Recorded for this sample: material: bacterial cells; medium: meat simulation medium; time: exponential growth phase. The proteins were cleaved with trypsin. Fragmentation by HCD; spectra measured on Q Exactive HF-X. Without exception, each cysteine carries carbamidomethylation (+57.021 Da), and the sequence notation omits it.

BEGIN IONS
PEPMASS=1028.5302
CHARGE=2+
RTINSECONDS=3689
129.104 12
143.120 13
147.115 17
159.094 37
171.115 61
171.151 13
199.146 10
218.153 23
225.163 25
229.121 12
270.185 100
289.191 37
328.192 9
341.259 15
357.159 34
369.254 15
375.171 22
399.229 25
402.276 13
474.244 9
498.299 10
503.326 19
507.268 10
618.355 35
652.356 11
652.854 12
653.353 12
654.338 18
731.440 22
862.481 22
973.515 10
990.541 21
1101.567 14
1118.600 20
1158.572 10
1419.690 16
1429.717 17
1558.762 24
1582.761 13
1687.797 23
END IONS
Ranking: {"VAVVEEN(-nh3)DVQQMIDTLAAK": "70%"}
Fragment annotation: y1 (147.12); y2 (218.15); y3 (289.19); y4 (402.28); y5 (503.33); y6 (618.36); y7 (731.44); y8 (862.48); y9 (990.54); y10 (1118.60); y13 (1429.72); y14 (1558.76); y15 (1687.80); b2 (171.12); b3 (270.19); b4 (369.25); b5 (498.30); y1-H2O (129.10); y9-NH3 (973.52); y10-NH3 (1101.57); a2 (143.12); a4 (341.26); internal VV-CO (171.15); internal VV (199.15); internal VE (229.12); internal VVE (328.19); internal AVVE (399.23)